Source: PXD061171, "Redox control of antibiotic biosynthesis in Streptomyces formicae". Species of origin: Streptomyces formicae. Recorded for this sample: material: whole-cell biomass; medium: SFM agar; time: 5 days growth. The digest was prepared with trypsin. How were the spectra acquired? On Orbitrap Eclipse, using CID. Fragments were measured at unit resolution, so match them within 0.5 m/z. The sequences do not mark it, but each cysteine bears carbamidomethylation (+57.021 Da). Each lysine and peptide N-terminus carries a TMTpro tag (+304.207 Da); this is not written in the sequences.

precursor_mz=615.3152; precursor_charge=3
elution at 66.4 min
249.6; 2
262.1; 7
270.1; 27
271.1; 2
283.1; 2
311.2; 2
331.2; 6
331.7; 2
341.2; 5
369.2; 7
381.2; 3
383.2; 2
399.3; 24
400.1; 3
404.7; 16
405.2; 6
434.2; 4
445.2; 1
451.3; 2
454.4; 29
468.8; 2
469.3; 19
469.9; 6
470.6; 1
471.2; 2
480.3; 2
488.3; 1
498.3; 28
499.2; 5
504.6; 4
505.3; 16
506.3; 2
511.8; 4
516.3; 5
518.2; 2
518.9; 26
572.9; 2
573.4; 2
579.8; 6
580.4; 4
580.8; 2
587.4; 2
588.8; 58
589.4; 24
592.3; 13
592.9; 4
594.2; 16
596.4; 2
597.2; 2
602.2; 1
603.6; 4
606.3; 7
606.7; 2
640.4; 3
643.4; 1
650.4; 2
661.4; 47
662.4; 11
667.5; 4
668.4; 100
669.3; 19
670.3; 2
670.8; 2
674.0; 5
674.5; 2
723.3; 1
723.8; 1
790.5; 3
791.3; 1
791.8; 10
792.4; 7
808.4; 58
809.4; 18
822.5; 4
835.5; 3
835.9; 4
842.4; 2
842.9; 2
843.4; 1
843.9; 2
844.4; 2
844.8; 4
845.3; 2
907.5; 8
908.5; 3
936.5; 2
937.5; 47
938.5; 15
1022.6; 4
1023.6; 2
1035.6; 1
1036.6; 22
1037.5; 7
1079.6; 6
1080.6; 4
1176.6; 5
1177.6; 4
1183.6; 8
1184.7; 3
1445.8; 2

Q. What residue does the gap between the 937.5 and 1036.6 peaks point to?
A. The peaks are 99.1 apart, matching valine (V) with residue mass 99.1.

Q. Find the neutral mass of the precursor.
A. Subtract 1.00728 from the m/z and multiply the result by 3: 1842.924 Da.

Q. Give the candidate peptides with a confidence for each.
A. EAYPGDVFYVHSR
Probability: 99%

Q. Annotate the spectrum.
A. 668.4 = b3, 808.4 = y6, 588.8 = y10++, 661.4 = y5, 937.5 = b6, 454.4 = y7++, 498.3 = y4, 270.1 = y6+++, 518.9 = b7++, 399.3 = y3, 1036.6 = b7, 469.3 = b6++, 669.3 = b3 isotope, 809.4 = y6 isotope, 404.7 = y6++, 505.3 = b2, 938.5 = b6 isotope, 592.3 = b8++, 662.4 = y5 isotope, 791.8 = b11++, 907.5 = y7, 1183.6 = b8, 262.1 = y2, 1037.5 = b7 isotope, 331.2 = y5++, 1079.6 = y9, 499.2 = y4 isotope, 1176.6 = y10, 674.0 = b9++, 1022.6 = y8, 434.2 = b1, 822.5 = b5, 511.8 = y8++, 1080.6 = y9 isotope, 1177.6 = y10 isotope, 835.5 = b12++, 908.5 = y7 isotope, 1184.7 = b8 isotope, 640.4 = a3, 381.2 = y3-H2O, 400.1 = y3 isotope, 1445.8 = b10, 506.3 = b2 isotope, 1023.6 = y8 isotope